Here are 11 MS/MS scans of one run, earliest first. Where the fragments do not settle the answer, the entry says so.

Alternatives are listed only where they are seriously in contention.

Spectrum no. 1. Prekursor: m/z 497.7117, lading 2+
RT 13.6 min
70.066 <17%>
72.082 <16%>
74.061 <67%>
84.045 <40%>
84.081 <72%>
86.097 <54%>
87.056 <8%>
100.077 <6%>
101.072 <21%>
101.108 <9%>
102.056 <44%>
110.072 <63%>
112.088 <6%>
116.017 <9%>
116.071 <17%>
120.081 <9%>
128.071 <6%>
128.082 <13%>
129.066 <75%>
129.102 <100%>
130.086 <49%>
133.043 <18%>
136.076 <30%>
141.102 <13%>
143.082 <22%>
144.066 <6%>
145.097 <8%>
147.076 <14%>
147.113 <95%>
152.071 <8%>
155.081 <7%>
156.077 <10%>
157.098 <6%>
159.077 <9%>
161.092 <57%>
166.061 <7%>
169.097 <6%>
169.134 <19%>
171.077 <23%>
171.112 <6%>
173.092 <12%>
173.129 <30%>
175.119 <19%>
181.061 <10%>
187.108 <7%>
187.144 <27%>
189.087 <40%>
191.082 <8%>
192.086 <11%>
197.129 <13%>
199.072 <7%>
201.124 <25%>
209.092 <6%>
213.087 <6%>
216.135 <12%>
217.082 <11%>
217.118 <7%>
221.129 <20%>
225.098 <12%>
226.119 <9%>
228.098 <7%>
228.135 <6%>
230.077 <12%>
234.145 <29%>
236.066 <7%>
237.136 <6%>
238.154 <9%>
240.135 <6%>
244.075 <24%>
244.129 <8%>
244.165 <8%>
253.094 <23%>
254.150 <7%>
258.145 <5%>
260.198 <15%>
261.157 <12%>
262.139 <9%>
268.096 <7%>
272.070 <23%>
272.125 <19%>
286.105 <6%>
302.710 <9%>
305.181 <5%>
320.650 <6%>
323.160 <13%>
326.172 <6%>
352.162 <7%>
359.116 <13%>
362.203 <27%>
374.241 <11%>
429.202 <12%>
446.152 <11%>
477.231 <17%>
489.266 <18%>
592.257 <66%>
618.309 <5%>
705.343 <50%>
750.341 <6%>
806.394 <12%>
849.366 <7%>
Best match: EC(cam)SEDNLK
Match confidence: 0.95
Alternatives: none found
Species: Caenorhabditis elegans
Precursor neutral mass: 993.409 Da
Peak annotations: 147.113 = y1 +K, 260.198 = y2 +L, 374.241 = y3 +N, 489.266 = y4 +D, 618.309 = y5 +E, 705.343 = y6 +S, 129.102 = y1-18, 130.086 = y1-17, 272.070 = b2-18, 102.056 = a1, 84.045 = imm(E-18), 84.081 = imm(K-17), 86.097 = imm(L/I), 87.056 = imm(N), 101.108 = imm(K), 133.043 = imm(C(cam))

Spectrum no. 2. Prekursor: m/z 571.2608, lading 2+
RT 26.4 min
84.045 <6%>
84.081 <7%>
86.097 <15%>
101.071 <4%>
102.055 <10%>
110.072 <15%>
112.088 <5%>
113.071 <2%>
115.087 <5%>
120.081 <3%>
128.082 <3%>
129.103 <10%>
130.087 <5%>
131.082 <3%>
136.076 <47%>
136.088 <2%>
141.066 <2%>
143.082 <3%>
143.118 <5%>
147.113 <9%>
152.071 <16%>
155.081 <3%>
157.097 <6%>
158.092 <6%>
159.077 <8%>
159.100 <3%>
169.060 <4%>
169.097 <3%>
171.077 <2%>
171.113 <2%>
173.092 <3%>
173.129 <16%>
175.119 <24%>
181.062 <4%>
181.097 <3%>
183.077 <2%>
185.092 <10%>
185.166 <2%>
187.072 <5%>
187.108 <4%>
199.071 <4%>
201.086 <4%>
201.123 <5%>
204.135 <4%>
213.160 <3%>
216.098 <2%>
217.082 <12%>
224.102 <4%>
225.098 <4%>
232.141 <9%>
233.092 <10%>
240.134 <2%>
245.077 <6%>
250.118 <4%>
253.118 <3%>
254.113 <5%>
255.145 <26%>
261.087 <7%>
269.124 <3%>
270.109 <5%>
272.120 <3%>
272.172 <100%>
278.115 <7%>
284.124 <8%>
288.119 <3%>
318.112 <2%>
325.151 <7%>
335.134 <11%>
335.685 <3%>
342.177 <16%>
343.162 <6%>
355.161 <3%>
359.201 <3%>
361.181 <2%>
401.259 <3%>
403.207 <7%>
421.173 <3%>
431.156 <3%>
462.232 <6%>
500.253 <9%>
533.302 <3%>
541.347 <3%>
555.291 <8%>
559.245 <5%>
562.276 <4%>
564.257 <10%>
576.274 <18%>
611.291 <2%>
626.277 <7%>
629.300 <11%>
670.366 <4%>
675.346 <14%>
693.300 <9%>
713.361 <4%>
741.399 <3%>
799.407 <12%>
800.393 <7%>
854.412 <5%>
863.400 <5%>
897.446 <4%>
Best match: DEPSSAPADPR
Match confidence: 0.80
Alternatives: none found
Precursor neutral mass: 1140.507 Da
Peak annotations: 175.119 = y1 +R, 272.172 = y2 +P, 555.291 = y5 +PAD, 713.361 = y7 +SA, 800.393 = y8 +S, 897.446 = y9 +P, 245.077 = b2 +DE, 158.092 = y1-17, 255.145 = y2-17, 217.082 = a2, 240.134 = internal APA, 284.124 = internal PAD, 343.162 = internal PSSA, 355.161 = internal APAD, 84.045 = imm(E-18), 102.055 = imm(E), 112.088 = imm(R-17)

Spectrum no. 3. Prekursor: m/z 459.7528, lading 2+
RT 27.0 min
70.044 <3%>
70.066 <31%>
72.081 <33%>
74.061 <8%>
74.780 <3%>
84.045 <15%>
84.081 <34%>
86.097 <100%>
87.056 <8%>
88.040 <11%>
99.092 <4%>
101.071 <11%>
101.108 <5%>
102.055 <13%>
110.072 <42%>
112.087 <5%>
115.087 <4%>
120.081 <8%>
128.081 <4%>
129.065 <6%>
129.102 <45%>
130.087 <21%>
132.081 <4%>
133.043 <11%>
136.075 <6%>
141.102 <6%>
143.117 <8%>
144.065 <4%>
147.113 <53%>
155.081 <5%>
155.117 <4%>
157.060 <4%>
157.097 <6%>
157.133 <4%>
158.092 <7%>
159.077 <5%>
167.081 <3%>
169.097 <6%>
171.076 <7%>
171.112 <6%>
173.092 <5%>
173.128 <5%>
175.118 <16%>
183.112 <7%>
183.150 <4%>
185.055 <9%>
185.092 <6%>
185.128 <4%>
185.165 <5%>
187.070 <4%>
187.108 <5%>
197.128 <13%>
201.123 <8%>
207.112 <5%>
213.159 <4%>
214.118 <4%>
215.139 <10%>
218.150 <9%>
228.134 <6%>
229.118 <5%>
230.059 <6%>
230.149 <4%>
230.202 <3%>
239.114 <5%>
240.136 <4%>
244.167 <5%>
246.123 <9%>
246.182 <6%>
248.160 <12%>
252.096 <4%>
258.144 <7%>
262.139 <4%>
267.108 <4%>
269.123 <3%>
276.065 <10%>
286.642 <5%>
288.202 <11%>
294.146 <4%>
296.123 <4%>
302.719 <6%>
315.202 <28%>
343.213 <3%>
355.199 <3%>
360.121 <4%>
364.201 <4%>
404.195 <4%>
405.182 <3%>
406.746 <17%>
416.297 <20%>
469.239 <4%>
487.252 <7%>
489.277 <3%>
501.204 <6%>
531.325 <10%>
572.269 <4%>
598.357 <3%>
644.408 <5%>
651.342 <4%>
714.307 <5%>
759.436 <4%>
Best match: none found
Precursor neutral mass: 917.491 Da

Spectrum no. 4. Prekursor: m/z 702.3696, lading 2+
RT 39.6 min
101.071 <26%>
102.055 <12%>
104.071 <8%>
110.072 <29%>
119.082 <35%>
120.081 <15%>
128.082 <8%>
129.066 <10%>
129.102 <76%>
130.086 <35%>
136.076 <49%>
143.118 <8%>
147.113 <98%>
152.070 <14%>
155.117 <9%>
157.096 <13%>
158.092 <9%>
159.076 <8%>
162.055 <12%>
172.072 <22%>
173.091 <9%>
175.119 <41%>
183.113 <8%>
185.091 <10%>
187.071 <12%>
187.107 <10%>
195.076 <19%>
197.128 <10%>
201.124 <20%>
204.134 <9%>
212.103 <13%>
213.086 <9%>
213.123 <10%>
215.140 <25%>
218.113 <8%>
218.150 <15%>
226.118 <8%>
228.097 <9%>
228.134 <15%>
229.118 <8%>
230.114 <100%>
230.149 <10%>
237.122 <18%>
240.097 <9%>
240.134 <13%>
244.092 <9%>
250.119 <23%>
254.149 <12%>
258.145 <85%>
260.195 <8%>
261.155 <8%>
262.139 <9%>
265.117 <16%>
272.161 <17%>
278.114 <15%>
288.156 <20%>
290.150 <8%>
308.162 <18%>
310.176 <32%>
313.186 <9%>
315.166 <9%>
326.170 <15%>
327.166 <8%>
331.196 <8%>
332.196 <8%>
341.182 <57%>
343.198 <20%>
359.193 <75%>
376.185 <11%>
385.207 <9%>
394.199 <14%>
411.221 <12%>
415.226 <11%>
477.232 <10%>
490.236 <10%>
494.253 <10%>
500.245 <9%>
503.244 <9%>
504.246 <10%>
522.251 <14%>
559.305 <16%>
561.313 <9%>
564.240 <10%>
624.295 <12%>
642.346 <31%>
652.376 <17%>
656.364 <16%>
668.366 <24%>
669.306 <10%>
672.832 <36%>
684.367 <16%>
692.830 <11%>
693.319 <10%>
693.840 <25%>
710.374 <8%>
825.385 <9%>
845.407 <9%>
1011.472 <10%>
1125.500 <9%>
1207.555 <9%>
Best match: no confident match
Precursor neutral mass: 1402.725 Da

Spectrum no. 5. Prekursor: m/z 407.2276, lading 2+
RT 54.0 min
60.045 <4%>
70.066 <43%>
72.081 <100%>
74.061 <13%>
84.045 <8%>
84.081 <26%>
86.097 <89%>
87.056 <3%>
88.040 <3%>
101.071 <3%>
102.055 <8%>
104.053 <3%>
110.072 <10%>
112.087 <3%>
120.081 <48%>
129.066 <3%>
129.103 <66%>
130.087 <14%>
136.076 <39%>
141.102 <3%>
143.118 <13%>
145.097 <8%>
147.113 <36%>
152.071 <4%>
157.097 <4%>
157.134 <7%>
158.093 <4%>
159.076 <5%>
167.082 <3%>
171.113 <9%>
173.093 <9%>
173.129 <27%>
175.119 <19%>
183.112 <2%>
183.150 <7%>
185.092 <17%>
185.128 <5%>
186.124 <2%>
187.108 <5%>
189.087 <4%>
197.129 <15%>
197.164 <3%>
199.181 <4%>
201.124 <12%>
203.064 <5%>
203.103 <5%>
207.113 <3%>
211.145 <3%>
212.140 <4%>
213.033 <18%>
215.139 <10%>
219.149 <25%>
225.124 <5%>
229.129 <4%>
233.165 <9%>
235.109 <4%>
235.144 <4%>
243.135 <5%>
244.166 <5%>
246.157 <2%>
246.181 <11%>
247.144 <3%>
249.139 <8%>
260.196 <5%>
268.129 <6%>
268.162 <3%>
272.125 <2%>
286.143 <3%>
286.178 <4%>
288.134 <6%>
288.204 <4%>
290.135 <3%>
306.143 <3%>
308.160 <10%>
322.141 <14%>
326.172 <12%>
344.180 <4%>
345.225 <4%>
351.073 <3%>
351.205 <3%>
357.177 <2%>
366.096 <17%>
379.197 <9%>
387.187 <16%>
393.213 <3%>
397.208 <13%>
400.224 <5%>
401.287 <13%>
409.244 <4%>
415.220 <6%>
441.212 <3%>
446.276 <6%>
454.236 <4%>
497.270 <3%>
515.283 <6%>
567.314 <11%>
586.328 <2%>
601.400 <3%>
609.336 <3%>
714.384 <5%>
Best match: VFSAYVK
Match confidence: 0.55
Alternatives: none found
Precursor neutral mass: 812.441 Da
Peak annotations: 147.113 = y1 +K, 246.181 = y2 +V, 409.244 = y3 +Y, 567.314 = y5 +SA, 714.384 = y6 +F, 247.144 = b2 +VF, 129.103 = y1-18, 130.087 = y1-17, 219.149 = a2, 288.134 = internal FSA-18, 306.143 = internal FSA, 322.141 = internal SAY, 60.045 = imm(S), 72.081 = imm(V), 84.081 = imm(K-17), 120.081 = imm(F), 136.076 = imm(Y)

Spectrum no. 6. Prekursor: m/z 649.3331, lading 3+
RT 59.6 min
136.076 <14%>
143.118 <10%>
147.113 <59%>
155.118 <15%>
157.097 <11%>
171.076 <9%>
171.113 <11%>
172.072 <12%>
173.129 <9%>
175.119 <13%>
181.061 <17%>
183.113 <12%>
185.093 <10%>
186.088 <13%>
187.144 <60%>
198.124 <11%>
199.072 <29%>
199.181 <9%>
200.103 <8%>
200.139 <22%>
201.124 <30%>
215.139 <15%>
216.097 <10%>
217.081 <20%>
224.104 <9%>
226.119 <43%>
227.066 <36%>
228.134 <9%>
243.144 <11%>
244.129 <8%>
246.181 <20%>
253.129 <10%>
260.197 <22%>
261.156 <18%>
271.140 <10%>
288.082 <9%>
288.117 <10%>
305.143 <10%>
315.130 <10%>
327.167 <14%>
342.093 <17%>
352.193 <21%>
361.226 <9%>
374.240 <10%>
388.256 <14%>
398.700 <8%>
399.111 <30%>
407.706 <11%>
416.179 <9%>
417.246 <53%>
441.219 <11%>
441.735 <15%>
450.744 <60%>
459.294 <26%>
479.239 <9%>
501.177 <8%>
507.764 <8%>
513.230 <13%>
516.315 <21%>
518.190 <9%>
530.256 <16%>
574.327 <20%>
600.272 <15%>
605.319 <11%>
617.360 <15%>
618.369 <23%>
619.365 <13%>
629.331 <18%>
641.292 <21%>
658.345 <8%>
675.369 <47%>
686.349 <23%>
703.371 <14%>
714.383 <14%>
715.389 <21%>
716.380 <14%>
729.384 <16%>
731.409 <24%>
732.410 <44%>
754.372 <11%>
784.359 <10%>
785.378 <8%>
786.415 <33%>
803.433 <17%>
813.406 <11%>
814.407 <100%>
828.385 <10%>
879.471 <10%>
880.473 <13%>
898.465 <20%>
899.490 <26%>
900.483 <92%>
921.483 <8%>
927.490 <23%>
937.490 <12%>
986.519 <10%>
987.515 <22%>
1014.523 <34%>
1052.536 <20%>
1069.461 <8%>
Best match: not identified
Precursor neutral mass: 1944.977 Da

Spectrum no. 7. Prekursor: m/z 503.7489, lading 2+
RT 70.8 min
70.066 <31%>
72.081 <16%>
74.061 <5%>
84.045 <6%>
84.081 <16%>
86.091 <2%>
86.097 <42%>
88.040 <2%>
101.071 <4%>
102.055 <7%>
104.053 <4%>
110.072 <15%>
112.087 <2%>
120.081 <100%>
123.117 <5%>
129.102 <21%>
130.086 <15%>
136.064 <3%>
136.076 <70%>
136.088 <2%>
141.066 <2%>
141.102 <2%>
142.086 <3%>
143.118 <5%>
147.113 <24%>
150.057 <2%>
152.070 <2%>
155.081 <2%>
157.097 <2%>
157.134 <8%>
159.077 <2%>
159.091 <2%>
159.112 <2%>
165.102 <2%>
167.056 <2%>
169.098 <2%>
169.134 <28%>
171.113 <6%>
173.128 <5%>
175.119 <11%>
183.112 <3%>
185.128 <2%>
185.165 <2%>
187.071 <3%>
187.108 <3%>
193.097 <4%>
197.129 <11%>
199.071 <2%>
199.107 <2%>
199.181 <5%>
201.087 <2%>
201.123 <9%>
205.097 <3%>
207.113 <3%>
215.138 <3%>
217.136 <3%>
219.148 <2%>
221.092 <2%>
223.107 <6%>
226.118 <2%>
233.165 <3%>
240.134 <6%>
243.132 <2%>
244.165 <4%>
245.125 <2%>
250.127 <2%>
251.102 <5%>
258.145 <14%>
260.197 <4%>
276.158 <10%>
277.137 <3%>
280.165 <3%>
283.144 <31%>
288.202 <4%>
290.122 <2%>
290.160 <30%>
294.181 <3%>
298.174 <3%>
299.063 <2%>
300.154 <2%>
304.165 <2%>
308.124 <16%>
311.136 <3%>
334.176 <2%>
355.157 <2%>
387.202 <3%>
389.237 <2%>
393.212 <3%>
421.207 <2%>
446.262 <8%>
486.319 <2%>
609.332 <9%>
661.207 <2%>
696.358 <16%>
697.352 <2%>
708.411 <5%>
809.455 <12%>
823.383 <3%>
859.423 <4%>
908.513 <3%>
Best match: FYSYGLEK
Match confidence: 0.95
Alternatives: none found
Precursor neutral mass: 1005.483 Da
Peak annotations: 147.113 = y1 +K, 276.158 = y2 +E, 389.237 = y3 +L, 446.262 = y4 +G, 609.332 = y5 +Y, 696.358 = y6 +S, 859.423 = y7 +Y, 311.136 = b2 +FY, 129.102 = y1-18, 130.086 = y1-17, 258.145 = y2-18, 421.207 = y7-18(2+), 283.144 = a2, 143.118 = internal GL-28, 171.113 = internal GL, 193.097 = internal YG-28, 215.138 = internal LE-28, 221.092 = internal YG, 223.107 = internal YS-28, 243.132 = internal LE, 251.102 = internal YS, 300.154 = internal GLE, 308.124 = internal SYG, 334.176 = internal YGL, 84.045 = imm(E-18), 84.081 = imm(K-17), 86.097 = imm(L/I), 102.055 = imm(E), 120.081 = imm(F), 136.076 = imm(Y)

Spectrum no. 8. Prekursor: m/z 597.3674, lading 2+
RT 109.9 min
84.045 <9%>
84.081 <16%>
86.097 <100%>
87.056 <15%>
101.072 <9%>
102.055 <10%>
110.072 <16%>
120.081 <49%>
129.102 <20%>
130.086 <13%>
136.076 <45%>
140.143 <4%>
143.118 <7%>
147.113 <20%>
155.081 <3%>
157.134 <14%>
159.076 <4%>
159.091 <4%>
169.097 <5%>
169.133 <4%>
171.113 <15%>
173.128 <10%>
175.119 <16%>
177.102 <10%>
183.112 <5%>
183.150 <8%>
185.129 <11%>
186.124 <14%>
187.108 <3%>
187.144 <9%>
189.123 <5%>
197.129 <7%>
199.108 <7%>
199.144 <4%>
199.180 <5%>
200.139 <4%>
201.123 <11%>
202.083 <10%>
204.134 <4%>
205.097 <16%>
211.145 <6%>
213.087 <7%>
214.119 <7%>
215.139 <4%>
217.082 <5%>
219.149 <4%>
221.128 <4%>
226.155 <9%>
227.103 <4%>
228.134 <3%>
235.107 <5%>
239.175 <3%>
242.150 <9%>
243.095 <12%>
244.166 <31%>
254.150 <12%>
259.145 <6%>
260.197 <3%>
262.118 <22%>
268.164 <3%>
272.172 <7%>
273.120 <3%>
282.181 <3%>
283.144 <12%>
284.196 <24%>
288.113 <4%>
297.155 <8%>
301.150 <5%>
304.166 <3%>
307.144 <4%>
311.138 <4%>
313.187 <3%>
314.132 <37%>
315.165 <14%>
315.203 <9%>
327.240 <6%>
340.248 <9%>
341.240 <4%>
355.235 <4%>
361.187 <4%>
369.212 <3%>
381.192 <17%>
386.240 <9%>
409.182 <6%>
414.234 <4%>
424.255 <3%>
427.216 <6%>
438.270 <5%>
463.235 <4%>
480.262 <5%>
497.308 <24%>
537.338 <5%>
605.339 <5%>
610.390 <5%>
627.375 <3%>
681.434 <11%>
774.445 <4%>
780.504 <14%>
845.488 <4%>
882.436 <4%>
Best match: ISNVVALPGVPK
Match confidence: 0.98
Alternatives: none found
Species: Caenorhabditis elegans
Precursor neutral mass: 1192.720 Da
Peak annotations: 147.113 = y1 +K, 244.166 = y2 +P, 497.308 = y5 +PGV, 610.390 = y6 +L, 681.434 = y7 +A, 780.504 = y8 +V, 201.123 = b2 +IS, 315.165 = b3 +N, 414.234 = b4 +V, 129.102 = y1-18, 130.086 = y1-17, 226.155 = y2-18, 183.112 = b2-18, 297.155 = b3-18, 173.128 = a2, 386.240 = a4, 254.150 = internal PGV, 268.164 = internal LPG, 282.181 = internal ALP, 284.196 = internal VAL, 301.150 = internal SNV, 313.187 = internal NVV, 84.081 = imm(K-17), 86.097 = imm(L/I), 87.056 = imm(N)

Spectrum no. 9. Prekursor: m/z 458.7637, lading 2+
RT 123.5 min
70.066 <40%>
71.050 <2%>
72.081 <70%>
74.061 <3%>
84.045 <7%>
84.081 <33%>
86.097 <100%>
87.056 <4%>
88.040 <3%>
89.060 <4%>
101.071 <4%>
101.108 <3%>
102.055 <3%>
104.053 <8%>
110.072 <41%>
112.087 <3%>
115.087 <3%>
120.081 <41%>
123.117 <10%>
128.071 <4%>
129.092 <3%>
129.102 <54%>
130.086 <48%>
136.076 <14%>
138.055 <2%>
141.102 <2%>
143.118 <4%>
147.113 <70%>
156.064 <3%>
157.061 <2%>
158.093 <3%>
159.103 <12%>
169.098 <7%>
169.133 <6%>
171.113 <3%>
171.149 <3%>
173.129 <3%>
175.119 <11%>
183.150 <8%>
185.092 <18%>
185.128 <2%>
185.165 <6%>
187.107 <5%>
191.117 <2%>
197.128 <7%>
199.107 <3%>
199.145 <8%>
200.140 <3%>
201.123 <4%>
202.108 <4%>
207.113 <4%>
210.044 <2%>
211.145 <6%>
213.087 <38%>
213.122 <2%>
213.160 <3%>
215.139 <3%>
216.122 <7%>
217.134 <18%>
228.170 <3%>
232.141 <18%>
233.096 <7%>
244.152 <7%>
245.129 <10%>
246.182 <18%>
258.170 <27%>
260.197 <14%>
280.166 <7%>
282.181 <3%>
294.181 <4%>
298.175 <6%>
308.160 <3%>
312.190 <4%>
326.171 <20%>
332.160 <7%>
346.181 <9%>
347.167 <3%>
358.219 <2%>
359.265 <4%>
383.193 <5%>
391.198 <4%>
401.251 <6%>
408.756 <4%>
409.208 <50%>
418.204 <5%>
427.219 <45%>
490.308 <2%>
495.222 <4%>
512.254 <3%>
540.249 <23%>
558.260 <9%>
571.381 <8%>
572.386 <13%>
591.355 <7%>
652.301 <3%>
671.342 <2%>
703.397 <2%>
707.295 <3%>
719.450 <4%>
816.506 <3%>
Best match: SELPMIVK
Match confidence: 0.50
Alternatives: none found
Precursor neutral mass: 915.513 Da
Peak annotations: 147.113 = y1 +K, 246.182 = y2 +V, 359.265 = y3 +I, 490.308 = y4 +M, 294.181 = y5(2+) +P, 427.219 = b4, 558.260 = b5 +M, 671.342 = b6 +I, 129.102 = y1-18, 130.086 = y1-17, 228.170 = y2-18, 409.208 = b4-18, 540.249 = b5-18, 183.150 = internal LP-28, 185.165 = internal IV-28, 211.145 = internal LP, 213.160 = internal IV, 70.066 = imm(P), 72.081 = imm(V), 84.045 = imm(E-18), 84.081 = imm(K-17), 86.097 = imm(L/I), 101.108 = imm(K), 102.055 = imm(E), 104.053 = imm(M)

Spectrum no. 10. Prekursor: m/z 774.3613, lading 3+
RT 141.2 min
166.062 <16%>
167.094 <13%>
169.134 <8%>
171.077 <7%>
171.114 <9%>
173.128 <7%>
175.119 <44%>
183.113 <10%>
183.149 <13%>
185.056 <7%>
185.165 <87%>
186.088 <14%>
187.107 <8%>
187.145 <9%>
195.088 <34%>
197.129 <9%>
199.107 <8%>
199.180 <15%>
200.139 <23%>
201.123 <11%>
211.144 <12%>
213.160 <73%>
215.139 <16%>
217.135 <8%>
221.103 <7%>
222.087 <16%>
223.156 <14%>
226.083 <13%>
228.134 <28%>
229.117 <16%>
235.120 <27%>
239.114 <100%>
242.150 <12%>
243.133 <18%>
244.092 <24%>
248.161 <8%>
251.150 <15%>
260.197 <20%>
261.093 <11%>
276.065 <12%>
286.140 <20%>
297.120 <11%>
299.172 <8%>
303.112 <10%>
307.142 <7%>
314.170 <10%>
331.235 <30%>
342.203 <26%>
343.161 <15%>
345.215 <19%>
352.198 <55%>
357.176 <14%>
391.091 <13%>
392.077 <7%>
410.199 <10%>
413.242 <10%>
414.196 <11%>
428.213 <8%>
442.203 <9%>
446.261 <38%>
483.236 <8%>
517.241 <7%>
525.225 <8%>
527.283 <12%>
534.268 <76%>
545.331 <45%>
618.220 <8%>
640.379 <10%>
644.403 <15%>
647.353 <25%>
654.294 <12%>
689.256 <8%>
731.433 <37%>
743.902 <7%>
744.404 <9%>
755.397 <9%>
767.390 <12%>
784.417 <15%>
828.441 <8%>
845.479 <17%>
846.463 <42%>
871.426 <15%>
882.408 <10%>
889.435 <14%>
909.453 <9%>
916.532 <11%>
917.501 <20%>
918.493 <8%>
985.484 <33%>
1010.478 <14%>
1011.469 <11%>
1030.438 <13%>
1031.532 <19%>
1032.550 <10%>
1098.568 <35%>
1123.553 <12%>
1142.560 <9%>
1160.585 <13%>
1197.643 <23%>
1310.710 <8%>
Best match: no reliable match
Precursor neutral mass: 2320.062 Da
A peptide near this m/z would explain some peaks: VLEAGGLDC(cam)DMENANSVVDALK [z=3] - 213.160 = b2, 260.197 = y2, 331.235 = y3, 342.203 = b3, 413.242 = b4, 446.261 = y4, 527.283 = b6, 545.331 = y5, 731.433 = y7, 755.397 = b8, 845.479 = y8

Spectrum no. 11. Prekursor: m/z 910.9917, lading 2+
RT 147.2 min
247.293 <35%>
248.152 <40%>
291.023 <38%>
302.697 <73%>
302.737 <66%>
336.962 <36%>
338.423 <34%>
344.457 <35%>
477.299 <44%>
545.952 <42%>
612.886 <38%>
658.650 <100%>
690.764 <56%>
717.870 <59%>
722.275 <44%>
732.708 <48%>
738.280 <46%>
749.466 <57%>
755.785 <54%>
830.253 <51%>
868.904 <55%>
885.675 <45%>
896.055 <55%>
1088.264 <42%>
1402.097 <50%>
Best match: MGVPPYQALDFDVLKK
Match confidence: 0.60
Alternatives: none found
Precursor neutral mass: 1819.969 Da
Peak annotations: 749.466 = y6

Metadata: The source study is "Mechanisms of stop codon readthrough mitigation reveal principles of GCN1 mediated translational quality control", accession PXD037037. Organisms in this study: Caenorhabditis elegans and Homo sapiens. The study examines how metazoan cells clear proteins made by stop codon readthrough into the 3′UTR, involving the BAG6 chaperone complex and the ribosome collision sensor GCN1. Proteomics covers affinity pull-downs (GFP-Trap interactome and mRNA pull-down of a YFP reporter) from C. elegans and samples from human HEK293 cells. Worm lysates were used for GFP-Trap or UV-crosslinked biotinylated-probe mRNA pull-down. Bound proteins were digested on-bead with the iST kit (trypsin) and measured label-free on a Q Exactive HF. Digestion protease: trypsin. The spectra come from Q Exactive HF, and fragmentation was by HCD.